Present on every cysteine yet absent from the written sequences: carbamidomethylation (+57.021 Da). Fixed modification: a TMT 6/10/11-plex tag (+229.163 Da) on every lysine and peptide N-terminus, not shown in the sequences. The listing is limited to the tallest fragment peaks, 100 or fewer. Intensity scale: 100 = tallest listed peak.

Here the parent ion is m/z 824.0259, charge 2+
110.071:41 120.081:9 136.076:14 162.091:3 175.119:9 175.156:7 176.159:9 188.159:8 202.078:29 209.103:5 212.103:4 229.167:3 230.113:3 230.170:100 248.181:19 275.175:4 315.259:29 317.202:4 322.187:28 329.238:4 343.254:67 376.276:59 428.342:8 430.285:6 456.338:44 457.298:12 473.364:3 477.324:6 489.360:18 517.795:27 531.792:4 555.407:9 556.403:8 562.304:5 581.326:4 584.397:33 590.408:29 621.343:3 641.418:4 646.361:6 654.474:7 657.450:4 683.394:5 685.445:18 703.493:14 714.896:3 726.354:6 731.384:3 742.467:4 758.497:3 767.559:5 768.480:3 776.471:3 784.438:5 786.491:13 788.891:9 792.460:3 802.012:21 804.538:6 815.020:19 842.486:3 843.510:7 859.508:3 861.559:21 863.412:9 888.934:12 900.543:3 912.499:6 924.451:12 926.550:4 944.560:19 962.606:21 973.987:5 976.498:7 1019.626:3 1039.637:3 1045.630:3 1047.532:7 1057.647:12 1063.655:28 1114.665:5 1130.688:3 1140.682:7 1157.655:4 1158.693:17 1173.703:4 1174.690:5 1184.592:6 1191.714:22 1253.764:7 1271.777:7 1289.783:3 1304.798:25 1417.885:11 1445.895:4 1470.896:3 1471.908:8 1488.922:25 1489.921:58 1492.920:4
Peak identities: 376.28 is y1 +K; 489.36 is y2 +I; 590.41 is y3 +T; 703.49 is y4 +L; 804.54 is y5 +T; 861.56 is y6 +G; 962.61 is y7 +T; 1063.66 is y8 +T; 1191.71 is y9 +Q; 1304.80 is y10 +L; 343.25 is b1 +L; 456.34 is b2 +L; 584.40 is b3 +Q; 685.45 is b4 +T; 786.49 is b5 +T; 843.51 is b6 +G; 944.56 is b7 +T; 1057.65 is b8 +L; 1158.69 is b9 +T; 1271.78 is b10 +I; 1173.70 is y9-H2O; 1174.69 is y9-NH3; 768.48 is b5-H2O; 926.55 is b7-H2O; 1039.64 is b8-H2O; 1140.68 is b9-H2O; 1253.76 is b10-H2O; 315.26 is a1; 428.34 is a2; 556.40 is a3; 657.45 is a4; 758.50 is a5; 815.02 is parent-H2O^2+; 212.10 is int(QT-H2O); 230.11 is int(QT); 230.17 is whole tag
Likeliest peptide: LLQTTGTLTIK
ID confidence: high, 99%
Next best: none
Modified residues: only the fixed ones | Explained intensity: 55% | Bonds covered: 10 of 10 | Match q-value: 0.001 | Observed mass: 1646.037 Da

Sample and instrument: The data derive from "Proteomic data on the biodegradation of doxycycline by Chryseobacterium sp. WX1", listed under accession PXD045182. The sample was prepared from Chryseobacterium sp. P567. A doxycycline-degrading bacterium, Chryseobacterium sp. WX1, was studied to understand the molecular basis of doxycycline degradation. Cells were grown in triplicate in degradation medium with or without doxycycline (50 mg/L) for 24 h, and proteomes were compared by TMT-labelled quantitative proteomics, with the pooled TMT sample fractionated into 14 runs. Sample conditions: strain: WX1; material: cells; time: 24 h; medium: doxycycline degradation medium. The digesting enzyme was trypsin. Fragment spectra were generated by HCD and measured on Orbitrap Exploris 480.